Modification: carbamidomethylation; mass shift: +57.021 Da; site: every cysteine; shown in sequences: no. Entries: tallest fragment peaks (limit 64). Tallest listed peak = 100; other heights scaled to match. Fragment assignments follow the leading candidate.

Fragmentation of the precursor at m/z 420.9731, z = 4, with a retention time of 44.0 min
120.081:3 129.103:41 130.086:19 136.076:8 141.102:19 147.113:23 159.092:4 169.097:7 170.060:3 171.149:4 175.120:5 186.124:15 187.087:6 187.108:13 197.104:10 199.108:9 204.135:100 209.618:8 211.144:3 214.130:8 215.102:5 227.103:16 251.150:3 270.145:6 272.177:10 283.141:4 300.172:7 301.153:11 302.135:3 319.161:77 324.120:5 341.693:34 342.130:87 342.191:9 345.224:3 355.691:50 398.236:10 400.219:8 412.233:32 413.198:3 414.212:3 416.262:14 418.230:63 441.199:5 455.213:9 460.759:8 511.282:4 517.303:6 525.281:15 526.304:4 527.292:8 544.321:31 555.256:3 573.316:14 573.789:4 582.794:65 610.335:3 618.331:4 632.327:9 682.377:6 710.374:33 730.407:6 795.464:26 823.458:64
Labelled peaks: {"y(1) +K": 147.11, "y(2) +G": 204.14, "y(3) +D": 319.16, "y(4) +V": 418.23, "y(4) 2+": 209.62, "y(5) +V": 517.30, "y(6) +D": 632.33, "b(2) +GR": 214.13, "b(5) +PVY": 573.32, "b(6) +H": 710.37, "b(6) 2+": 355.69, "b(7) +L": 823.46, "b(7) 2+": 412.23, "b(8) 2+ +P": 460.76, "b(9) 2+ +E": 525.28, "b(10) 2+ +D": 582.79, "y(1)-H2O": 129.10, "y(1)-NH3": 130.09, "y(2)-H2O": 186.12, "y(2)-NH3": 187.11, "y(3)-H2O": 301.15, "y(3)-NH3": 302.14, "y(4)-H2O": 400.22, "b(2)-NH3": 197.10, "b(10)-H2O 2+": 573.79, "a(6)": 682.38, "a(7)": 795.46, "int. PE-CO": 199.11, "int. LP": 211.14, "int. DV": 215.10, "int. PE": 227.10, "int. HL": 251.15, "int. PED-H2O": 324.12, "int. PED": 342.13, "int. YHL": 414.21, "int. PEDV": 441.20, "int. LPED": 455.21, "int. PVYHL": 610.34, "imm(Y)": 136.08}
Proposed peptide: GRPVYHLPEDVVDGK (very strong)
Modifications: none; Chemical formula: C75H117N21O23; Theoretical neutral mass: 1679.8631 Da; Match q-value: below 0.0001; Protein: Leucine--tRNA ligase (leuS, A1B5Q5); Residues: 593-607; Organism: Paracoccus denitrificans; Precursor neutral mass: 1679.863 Da; Order taken from the database: G1-R2, P3-Y5

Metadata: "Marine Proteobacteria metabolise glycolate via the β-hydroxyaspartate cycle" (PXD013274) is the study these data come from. The sample was sourced from Paracoccus denitrificans PD1222. Experimental condition: strain: PD1222; material: cells; time: mid-exponential phase; extract: SDS lysate, tryptic peptides (SP3). Digestion: trypsin. MS used: Q Exactive.